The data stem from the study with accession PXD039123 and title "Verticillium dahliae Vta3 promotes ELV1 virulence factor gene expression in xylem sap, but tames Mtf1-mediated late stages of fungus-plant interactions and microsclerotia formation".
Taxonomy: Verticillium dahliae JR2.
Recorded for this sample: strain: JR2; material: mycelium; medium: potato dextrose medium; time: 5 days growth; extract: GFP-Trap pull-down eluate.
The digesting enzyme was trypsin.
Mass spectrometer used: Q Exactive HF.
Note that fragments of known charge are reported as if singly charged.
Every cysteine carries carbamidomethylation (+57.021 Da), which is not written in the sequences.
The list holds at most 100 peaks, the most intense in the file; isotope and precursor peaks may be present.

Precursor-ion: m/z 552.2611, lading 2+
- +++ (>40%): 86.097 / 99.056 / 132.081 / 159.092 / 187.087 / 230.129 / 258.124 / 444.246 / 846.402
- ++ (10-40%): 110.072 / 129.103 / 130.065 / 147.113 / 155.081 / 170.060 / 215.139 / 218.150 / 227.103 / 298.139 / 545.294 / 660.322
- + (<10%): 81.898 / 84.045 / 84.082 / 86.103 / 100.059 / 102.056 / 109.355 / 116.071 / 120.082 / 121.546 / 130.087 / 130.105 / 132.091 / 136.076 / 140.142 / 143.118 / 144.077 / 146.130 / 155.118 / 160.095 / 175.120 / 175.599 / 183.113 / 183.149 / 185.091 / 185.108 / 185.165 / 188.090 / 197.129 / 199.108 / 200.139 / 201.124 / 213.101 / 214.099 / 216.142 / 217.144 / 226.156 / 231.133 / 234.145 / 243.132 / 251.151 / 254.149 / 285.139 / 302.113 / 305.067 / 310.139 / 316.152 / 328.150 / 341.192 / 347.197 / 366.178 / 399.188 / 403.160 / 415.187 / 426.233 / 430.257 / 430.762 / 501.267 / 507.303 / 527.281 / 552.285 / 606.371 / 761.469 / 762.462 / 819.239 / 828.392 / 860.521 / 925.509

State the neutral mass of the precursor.
Multiplying (m/z − 1.00728) by 2 gives a neutral mass of 1102.508 Da.

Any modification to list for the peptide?
Nope.

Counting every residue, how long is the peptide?
Its length is 9 residues.

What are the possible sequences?
AWWDTPEAK (confidence 0.99)

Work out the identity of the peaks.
[(84.045, "E-H2O immonium"), (84.082, "K-NH3 immonium"), (102.056, "E immonium"), (129.103, "y1-H2O"), (130.087, "y1-NH3"), (130.105, "y1-H2O 13C"), (147.113, "y1"), (159.092, "W immonium"), (160.095, "W immonium 13C"), (199.108, "internal TP"), (200.139, "y2-H2O"), (201.124, "y2-NH3"), (218.150, "y2"), (227.103, "internal PE"), (230.129, "a2"), (231.133, "a2 13C"), (258.124, "b2"), (298.139, "internal PEA"), (302.113, "internal WD"), (310.139, "internal TPE-H2O"), (328.150, "internal TPE"), (347.197, "y3"), (399.188, "internal TPEA"), (403.160, "internal WDT"), (415.187, "y7-NH3^2"), (426.233, "y4-H2O"), (444.246, "y4"), (527.281, "y5-H2O"), (545.294, "y5"), (660.322, "y6"), (828.392, "y7-H2O"), (846.402, "y7")]

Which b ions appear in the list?
b2.

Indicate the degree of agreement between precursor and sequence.
Calculation gives m/z 552.2615, hence an error of -0.6 ppm.

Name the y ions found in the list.
y1, y2, y3, y4, y5, y6 and y7.

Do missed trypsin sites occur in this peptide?
No.